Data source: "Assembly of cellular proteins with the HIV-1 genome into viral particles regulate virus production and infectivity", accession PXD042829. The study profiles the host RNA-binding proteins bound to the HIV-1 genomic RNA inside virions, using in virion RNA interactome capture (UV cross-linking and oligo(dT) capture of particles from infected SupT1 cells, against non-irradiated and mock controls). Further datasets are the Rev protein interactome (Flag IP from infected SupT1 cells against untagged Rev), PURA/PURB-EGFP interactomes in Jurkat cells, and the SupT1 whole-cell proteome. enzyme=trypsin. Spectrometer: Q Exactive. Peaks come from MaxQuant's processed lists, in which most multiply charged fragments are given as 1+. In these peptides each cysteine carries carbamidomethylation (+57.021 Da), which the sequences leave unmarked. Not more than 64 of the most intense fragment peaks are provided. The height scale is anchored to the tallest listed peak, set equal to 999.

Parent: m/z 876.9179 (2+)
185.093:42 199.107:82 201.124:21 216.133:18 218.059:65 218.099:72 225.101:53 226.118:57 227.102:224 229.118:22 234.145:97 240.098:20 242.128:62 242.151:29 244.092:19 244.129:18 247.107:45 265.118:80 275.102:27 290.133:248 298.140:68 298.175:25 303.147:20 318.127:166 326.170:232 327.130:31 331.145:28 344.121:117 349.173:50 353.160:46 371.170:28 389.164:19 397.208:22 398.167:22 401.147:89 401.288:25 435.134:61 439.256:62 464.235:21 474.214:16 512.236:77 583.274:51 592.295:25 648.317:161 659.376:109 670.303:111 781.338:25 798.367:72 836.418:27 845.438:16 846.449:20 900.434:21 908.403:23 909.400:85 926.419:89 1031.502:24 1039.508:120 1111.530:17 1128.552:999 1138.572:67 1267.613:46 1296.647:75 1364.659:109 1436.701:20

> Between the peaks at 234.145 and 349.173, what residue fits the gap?
The gap amounts to 115.028; the matching residue is aspartate (D) at residue mass 115.027.

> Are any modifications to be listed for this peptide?
The answer is no.

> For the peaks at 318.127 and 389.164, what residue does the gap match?
For a gap of 71.037, the match is alanine (A), with residue mass 71.037.

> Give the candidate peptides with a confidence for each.
1. WMAPEVIQQSAYDSK, near certain

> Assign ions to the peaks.
y2-18 = 216.133, y2 = 234.145, a2 = 290.133, int APE = 298.140, b2 = 318.127, int PEV = 326.170, y3 = 349.173, b3 = 389.164, int APEV = 397.208, int PEVI = 439.256, y4 = 512.236, y5 = 583.274, y6 = 670.303, y7-17 = 781.338, y7 = 798.367, y8-18 = 908.403, y8-17 = 909.400, y8 = 926.419, y9 = 1039.508, y10 = 1138.572, y11 = 1267.613, y12 = 1364.659

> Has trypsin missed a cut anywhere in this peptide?
Zero.

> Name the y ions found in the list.
y2, y3, y4, y5, y6, y7, y8, y9, y10, y11 and y12.